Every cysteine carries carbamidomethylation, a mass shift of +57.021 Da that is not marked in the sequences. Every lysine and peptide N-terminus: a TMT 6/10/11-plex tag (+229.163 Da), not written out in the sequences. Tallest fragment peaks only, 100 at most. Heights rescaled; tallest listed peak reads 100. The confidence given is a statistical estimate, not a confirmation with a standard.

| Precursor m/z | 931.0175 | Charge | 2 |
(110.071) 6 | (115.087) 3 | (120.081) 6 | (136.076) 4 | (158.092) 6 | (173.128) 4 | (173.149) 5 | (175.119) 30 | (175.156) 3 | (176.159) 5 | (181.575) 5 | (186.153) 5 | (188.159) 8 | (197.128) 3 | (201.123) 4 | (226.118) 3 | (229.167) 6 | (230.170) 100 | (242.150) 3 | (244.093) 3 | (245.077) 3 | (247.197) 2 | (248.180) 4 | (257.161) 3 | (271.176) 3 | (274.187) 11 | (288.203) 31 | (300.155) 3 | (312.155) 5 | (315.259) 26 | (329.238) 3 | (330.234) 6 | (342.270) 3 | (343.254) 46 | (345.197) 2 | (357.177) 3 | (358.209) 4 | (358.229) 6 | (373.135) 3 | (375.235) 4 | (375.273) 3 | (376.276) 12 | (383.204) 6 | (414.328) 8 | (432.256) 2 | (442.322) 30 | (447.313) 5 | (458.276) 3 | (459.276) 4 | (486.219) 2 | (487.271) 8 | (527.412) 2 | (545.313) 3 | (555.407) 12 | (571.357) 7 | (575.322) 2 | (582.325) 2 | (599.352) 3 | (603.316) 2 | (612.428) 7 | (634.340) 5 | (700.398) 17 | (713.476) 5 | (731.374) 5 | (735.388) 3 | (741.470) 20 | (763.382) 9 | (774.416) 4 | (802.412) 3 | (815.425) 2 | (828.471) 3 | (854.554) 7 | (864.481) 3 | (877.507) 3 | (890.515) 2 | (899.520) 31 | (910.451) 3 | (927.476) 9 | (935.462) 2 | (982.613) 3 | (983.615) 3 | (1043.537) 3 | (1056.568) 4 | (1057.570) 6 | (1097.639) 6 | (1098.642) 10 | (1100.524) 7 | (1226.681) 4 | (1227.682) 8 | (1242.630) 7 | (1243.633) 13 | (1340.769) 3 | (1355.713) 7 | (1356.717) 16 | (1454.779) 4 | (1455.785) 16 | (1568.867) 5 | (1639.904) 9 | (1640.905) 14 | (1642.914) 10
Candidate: LVLGELQDELM[Oxidation]TVR (99%)
Calculated mass: 1860.0229 Da
Share of listed intensity explained: 49%
Bonds covered: 12 of 13
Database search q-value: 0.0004
Precursor neutral mass: 1860.020 Da
Order not fixed by the main ion series: L10-M11
Peak annotations:
* 158.092 = y1-NH3
* 175.119 = y1
* 230.170 = cleaved tag
* 257.161 = y2-NH3
* 274.187 = y2
* 300.155 = internal-LGE
* 315.259 = a1
* 343.254 = b1
* 357.177 = internal-LQD
* 358.209 = y3-NH3
* 373.135 = internal-QDE
* 375.235 = y3
* 414.328 = a2
* 442.322 = b2
* 486.219 = internal-ELQD
* 527.412 = a3
* 555.407 = b3
* 571.357 = y5-CH4SO
* 612.428 = b4
* 700.398 = y6-CH4SO
* 713.476 = a5
* 741.470 = b5
* 815.425 = y7-CH4SO
* 854.554 = b6
* 982.613 = b7
* 983.615 = b7 isotope
* 1056.568 = y9-CH4SO
* 1097.639 = b8
* 1226.681 = b9
* 1242.630 = y11-CH4SO
* 1355.713 = y12-CH4SO
* 1454.779 = y13-CH4SO

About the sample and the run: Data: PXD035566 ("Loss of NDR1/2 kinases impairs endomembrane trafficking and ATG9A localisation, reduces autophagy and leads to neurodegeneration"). Sample organism: Mus musculus. Sample details: strain: C57BL/6J background; material: hippocampus; time: postnatal day 20; extract: total proteome (phospho-enrichment flow-through), high-pH reversed-phase fraction; tmt mix: 5 control and 5 Ndr1/2 double knockout hippocampi; fraction: high-pH fraction 4. Enzyme used for proteolysis: trypsin. Instrument and fragmentation method: Orbitrap Eclipse, HCD.